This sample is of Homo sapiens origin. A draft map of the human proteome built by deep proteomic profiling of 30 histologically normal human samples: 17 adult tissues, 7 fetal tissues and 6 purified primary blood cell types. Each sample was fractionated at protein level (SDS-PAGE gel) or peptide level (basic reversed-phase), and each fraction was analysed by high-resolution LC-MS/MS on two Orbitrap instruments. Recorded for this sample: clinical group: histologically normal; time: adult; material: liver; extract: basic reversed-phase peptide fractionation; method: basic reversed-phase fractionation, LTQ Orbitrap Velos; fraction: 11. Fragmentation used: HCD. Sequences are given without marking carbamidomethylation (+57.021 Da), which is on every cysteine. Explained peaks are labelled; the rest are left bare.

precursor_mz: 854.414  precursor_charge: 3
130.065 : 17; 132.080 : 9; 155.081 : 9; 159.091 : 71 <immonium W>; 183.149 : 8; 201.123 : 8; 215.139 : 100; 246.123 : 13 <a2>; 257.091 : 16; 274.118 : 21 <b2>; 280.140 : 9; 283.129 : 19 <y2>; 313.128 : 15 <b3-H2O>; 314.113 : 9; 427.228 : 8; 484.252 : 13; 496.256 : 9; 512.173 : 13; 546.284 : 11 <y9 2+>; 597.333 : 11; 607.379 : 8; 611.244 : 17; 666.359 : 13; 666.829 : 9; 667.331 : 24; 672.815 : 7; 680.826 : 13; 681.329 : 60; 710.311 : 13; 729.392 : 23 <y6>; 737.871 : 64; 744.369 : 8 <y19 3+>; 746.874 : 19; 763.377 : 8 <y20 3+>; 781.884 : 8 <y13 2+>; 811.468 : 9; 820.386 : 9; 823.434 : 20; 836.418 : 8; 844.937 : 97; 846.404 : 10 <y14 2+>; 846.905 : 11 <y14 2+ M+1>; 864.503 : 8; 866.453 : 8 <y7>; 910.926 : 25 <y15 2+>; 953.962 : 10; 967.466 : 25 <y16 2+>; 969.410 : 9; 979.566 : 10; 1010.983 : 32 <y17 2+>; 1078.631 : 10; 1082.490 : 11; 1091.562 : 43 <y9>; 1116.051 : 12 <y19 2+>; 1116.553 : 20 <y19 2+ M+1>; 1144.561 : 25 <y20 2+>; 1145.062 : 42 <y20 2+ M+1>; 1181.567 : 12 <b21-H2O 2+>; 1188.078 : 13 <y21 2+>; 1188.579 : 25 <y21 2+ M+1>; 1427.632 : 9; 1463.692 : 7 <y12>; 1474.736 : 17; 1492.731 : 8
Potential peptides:
1. WSGPLSLQ(+0.98)EVDEQPQHPLHVTY [confident, 99%]
Theoretical neutral mass: 2560.2234 Da | Explained intensity: 41% | Species: Homo sapiens